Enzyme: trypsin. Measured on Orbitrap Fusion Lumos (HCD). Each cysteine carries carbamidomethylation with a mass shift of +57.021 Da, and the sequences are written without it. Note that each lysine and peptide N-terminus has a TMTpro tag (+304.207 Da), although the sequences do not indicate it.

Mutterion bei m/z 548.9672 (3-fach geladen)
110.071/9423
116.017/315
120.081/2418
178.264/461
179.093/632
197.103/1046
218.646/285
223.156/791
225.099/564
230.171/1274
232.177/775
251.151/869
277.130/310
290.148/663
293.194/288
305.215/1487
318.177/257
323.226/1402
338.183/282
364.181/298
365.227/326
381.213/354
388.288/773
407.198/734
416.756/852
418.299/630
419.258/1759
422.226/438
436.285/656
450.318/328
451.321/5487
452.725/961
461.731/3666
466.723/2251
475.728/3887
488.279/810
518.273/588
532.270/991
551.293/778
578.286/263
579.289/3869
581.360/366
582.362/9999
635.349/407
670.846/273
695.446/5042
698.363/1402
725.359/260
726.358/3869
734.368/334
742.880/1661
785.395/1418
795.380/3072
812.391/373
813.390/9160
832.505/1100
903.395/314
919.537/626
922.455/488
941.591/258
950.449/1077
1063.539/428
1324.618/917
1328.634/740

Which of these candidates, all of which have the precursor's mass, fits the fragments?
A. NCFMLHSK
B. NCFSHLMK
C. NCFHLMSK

Answer: B
Per candidate, the matched b and y ions number 5 for A, 14 for B and 5 for C.

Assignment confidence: 0.99
Explained peaks: imm(H) (110.071) | imm(F) (120.081) | internal-SH-CO (197.103) | internal-HL-CO (223.156) | internal-SH (225.099) | internal-HL (251.151) | intact tag (305.215) | internal-SHL (338.183) | y4++ (416.756) | b1 (419.258) | y1 (451.321) | b5-H2O++ (466.723) | b5++ (475.728) | b6++ (532.270) | a2 (551.293) | b2 (579.289) | y2 (582.362) | y3 (695.446) | a3 (698.363) | b3 (726.358) | a4 (785.395) | b4-H2O (795.380) | b4 (813.390) | y4 (832.505) | y5 (919.537) | a5 (922.455) | b5 (950.449) | b6 (1063.539)